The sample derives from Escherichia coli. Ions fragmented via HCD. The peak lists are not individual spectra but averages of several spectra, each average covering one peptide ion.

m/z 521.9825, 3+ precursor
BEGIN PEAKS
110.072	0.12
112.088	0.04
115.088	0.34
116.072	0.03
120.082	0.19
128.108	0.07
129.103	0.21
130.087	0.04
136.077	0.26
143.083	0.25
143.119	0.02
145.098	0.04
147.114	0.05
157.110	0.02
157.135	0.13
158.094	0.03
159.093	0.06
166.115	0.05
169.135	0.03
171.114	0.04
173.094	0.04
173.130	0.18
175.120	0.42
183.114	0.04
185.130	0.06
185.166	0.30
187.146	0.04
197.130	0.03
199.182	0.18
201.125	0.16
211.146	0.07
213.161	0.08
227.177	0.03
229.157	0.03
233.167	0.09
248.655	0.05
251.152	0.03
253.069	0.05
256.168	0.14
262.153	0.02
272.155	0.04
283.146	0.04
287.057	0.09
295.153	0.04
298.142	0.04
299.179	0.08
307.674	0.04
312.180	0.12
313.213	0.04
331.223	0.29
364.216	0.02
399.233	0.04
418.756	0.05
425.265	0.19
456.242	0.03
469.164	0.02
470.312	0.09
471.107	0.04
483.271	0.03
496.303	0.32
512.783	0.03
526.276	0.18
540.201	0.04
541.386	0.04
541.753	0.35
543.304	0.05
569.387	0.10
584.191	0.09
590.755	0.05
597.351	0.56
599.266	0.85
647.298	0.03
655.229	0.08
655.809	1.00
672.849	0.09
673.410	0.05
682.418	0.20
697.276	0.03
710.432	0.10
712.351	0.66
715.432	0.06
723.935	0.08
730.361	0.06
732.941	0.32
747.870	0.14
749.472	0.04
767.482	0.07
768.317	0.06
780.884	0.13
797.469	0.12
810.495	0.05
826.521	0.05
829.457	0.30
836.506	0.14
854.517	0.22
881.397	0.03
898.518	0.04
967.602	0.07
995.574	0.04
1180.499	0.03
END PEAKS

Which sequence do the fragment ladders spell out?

With m/z 521.9825 and charge 3+, the precursor has a neutral mass of 1562.926 Da.

Starting from water plus a proton (19.018), the y series reads from the C-terminus:
y1 175.120: +156.102 = R
y2 312.180: +137.060 = H
y3 425.265: +113.085 = L/I
y4 496.303: +71.038 = A
y5 597.351: +101.048 = T
y6 710.432: +113.081 = L/I
y7 797.469: +87.037 = S
y8 898.518: +101.049 = T
y9 995.574: +97.056 = P
End of the y ladder to MH+: 568.36 = a gap, not read here

b-ion series, N-terminus onward, starting at 1.007 (a proton):
b2 201.125: +200.118 = a gap, perhaps L/I + S, or T + V
b4 470.312: +269.187 = a gap, perhaps L/I + R
b5 569.387: +99.075 = V
b7 767.482: +198.095 = a gap, perhaps P + T
b8 854.517: +87.035 = S
b9 967.602: +113.085 = L/I

These singly charged ions give only part of the sequence: [200.118 Da][269.187 Da]VPTSLTALHR. Read L as L or I.

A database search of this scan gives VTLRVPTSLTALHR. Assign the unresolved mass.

- VT: calculated 200.116, observed 200.118
- LR: calculated 269.185, observed 269.187
Its calculated mass is 1562.926 Da, and the precursor gives 1562.926.

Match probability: 0.99
Ions assigned: y1 (175.120) | y2 (312.180) | y3 (425.265) | y4 (496.303) | y4^2 (248.655) | y5 (597.351) | y5^2 (299.179) | y6 (710.432) | y7 (797.469) | y8 (898.518) | y9 (995.574) | y12^2 (682.418) | y13^2 (732.941) | b2 (201.125) | b4 (470.312) | b5 (569.387) | b7 (767.482) | b8 (854.517) | b9 (967.602) | y1-H2O (157.110) | y1-NH3 (158.094) | y2-NH3 (295.153) | y12-H2O^2 (673.410) | y13-H2O^2 (723.935) | b2-H2O (183.114) | b7-H2O (749.472) | b8-H2O (836.506) | b8-H2O^2 (418.756) | a2 (173.130) | a5 (541.386) | a8 (826.521) | int. PTSL (399.233) | imm. H (110.072) | imm. R-NH3 (112.088)